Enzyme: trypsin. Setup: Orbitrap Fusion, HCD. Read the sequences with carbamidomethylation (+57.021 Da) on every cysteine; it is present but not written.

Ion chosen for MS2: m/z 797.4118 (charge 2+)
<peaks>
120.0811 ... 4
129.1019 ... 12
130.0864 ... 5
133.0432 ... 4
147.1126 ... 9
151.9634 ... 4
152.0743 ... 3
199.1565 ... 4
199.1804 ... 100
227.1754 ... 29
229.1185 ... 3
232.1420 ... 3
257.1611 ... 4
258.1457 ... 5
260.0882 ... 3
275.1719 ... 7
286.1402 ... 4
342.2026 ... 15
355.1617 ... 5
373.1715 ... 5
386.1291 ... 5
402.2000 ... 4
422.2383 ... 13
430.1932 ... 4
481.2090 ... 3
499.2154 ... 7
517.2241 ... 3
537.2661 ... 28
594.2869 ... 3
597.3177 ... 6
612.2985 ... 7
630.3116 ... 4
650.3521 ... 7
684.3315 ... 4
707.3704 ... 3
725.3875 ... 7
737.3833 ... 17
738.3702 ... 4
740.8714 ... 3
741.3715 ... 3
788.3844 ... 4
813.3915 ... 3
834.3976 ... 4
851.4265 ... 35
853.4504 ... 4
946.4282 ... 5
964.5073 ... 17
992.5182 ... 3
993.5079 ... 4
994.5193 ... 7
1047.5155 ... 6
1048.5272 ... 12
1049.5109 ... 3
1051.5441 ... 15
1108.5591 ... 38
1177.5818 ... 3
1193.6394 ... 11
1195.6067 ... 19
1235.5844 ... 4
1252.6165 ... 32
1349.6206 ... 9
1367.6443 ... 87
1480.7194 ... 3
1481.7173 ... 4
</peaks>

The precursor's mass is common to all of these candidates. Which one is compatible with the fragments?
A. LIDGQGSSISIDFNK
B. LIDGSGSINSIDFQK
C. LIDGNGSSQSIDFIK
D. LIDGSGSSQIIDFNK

It's B: LIDGSGSINSIDFQK.

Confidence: firm
Explained peaks: 120.0811: imm. F | 129.1019: y1-H2O | 130.0864: y1-NH3 | 147.1126: y1 | 199.1804: a2 | 227.1754: b2 | 229.1185: int(ID) | 257.1611: y2-H2O | 258.1457: y2-NH3 | 260.0882: int(DGS) | 275.1719: y2 | 286.1402: int(IDG) | 342.2026: b3 | 373.1715: int(IDGS) | 402.2000: int(SINS) | 422.2383: y3 | 430.1932: int(NSID) | 537.2661: y4 | 612.2985: b7-H2O | 630.3116: b7 | 650.3521: y5 | 684.3315: y13++ | 725.3875: b8-H2O | 737.3833: y6 | 740.8714: y14++ | 741.3715: y14++ 13C | 834.3976: y7-NH3 | 851.4265: y7 | 964.5073: y8 | 1051.5441: y9 | 1108.5591: y10 | 1177.5818: y11-H2O | 1195.6067: y11 | 1235.5844: y12-NH3 | 1252.6165: y12 | 1349.6206: y13-H2O | 1367.6443: y13 | 1480.7194: y14 | 1481.7173: y14 13C